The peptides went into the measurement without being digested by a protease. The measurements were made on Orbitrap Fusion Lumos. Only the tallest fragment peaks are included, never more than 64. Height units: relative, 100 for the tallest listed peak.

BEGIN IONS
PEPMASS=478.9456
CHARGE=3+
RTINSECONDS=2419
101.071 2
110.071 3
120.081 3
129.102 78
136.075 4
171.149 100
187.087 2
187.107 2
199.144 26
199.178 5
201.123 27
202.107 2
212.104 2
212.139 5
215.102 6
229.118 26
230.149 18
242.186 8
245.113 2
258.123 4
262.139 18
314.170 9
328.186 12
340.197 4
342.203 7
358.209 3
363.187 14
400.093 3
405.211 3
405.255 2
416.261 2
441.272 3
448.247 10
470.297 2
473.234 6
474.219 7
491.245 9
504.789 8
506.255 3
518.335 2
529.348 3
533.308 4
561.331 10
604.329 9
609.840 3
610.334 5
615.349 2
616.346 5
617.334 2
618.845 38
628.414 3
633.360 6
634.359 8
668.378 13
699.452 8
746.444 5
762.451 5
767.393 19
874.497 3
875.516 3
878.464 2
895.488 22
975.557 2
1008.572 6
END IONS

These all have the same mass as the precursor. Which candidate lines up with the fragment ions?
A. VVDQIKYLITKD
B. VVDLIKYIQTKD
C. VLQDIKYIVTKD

Option B, VVDLIKYIQTKD. Matched b and y ions by option: 8 for A, 14 for B and 3 for C.

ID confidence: secure
Ion assignments: 101.071 imm Q; 136.075 imm Y; 171.149 a2; 187.107 int(VD-CO); 199.144 b2; 201.123 int(DL-CO); 212.139 int(TK-H2O); 215.102 int(VD); 229.118 int(DL); 230.149 int(TK); 242.186 int(IK); 245.113 y2-NH3; 262.139 y2; 314.170 b3; 328.186 int(VDL); 340.197 int(QTK-H2O); 342.203 int(DLI); 358.209 int(QTK); 363.187 y3; 405.211 int(YIQ); 441.272 int(VDLI); 448.247 y7++; 470.297 int(DLIK); 473.234 y4-H2O; 474.219 y4-NH3; 491.245 y4; 504.789 y8++; 518.335 int(LIKY); 533.308 int(KYIQ); 561.331 y9++; 604.329 y5; 609.840 y10-H2O++; 610.334 y10-NH3++; 618.845 y10++; 668.378 y11++; 767.393 y6; 878.464 y7-NH3; 895.488 y7; 1008.572 y8